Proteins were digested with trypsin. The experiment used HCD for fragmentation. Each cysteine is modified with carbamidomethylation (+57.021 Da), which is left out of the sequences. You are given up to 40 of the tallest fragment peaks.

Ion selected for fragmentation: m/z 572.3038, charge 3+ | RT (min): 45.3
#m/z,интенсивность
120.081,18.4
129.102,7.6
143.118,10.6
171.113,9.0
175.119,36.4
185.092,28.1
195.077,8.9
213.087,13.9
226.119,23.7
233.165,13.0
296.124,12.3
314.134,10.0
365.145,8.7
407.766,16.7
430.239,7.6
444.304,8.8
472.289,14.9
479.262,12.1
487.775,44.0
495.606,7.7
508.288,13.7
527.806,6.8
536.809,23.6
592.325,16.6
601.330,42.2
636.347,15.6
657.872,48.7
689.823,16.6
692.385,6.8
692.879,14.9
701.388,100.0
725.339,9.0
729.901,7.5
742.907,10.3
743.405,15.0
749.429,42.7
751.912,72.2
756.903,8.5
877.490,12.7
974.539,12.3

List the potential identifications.
- DPTSLEEEIKEIRR: firm, 99%

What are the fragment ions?
y1: 175.119
y3: 444.304
y6^2+: 407.766
y7^2+: 472.289
y8^2+: 536.809
y9^2+: 601.330
y10^2+: 657.872
y11^2+: 701.388
y12^2+: 751.912
b2: 213.087
b3: 314.134
y8-H2O^2+: 527.806
y9-H2O^2+: 592.325
y11-H2O^2+: 692.385
y11-NH3^2+: 692.879
y12-H2O^2+: 742.907
y12-NH3^2+: 743.405
b2-H2O: 195.077
b3-H2O: 296.124
a2: 185.092

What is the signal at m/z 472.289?
You are looking at y7^2+ at m/z 472.289, which corresponds to the last 7 residues (EIKEIRR), charge 2+.

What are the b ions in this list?
b2 and b3.